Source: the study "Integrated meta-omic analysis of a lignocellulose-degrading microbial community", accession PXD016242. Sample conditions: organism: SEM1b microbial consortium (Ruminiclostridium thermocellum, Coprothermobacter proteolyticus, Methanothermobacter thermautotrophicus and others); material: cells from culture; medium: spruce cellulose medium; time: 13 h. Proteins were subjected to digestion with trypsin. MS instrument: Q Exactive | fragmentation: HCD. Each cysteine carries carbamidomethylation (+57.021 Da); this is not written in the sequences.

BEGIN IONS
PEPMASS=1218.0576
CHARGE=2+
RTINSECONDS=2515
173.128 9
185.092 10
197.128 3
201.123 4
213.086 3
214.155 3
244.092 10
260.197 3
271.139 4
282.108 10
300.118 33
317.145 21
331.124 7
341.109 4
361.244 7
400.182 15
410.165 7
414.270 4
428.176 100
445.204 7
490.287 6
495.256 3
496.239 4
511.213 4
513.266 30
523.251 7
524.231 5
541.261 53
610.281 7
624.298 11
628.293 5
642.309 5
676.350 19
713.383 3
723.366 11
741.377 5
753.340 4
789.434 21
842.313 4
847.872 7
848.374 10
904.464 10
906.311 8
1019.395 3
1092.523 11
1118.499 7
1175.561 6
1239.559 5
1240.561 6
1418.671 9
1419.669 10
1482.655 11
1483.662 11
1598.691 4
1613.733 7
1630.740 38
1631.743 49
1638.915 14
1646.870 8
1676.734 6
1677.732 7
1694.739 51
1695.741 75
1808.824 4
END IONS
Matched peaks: y2 +IK 260.197, y3 +T 361.244, y4 +E 490.287, y6 +GE 676.350, y7 +I 789.434, y8 +D 904.464, y10 +GM 1092.523, y11 +M(ox) 1239.559, y13 +GW 1482.655, y15 +PD 1694.739, y15^2+ 847.872, b2 +TV 201.123, b6 628.293, b7 +I 741.377, y11-CH4SO 1175.561, y15-CH4SO 1630.740, y15-H2O 1676.734, b6-H2O 610.281, b7-H2O 723.366, a2 173.128, a7 713.383, internal PSD-H2O 282.108, internal PSD 300.118, internal SDQ 331.124, internal PSDQ 428.176, internal PSDQI 541.261, y15^2+ M+1 848.374, y11 M+1 1240.561, y13 M+1 1483.662, y15-CH4SO M+1 1631.743, y15-H2O M+1 1677.732, y15 M+1 1695.741
Proposed sequence: TVPSDQIPDGWM(ox)GMDIGEETIK - 70%; alternatively TVPSQDIPDGWM(ox)GMDIGEETIK - 25%
Neutral mass: 2434.101 Da